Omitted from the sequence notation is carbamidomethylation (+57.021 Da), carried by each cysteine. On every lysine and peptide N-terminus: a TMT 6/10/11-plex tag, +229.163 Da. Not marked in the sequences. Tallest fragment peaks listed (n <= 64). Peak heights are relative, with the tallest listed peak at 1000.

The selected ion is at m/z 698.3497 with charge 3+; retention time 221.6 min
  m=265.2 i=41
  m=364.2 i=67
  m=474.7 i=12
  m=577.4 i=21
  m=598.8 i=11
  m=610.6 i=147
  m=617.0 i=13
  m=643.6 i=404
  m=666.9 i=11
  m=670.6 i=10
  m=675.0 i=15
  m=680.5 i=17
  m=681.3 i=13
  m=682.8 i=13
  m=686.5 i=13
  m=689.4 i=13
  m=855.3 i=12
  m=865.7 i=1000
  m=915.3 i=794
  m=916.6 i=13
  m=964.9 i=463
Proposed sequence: DIEDFVQSSGEHGVVVF [low, 60%]
Neutral mass: 2092.027 Da
Ions assigned: 865.7 b14^2; 915.3 b15^2; 964.9 b16^2; 610.6 b15^3; 364.2 y3; 265.2 y2

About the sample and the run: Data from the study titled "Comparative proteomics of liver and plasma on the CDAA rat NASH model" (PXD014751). Sample species: Rattus norvegicus. Experimental condition: strain: Han Wistar (RjHan:WI); time: 12 weeks on diet; diet: CDAA and CSAA animals mixed in one TMT plex. Digestion of the proteins employed trypsin. Fragmentation: CID; instrument: Orbitrap Fusion Lumos. Fragment masses are of low resolution, good to about 0.5 m/z.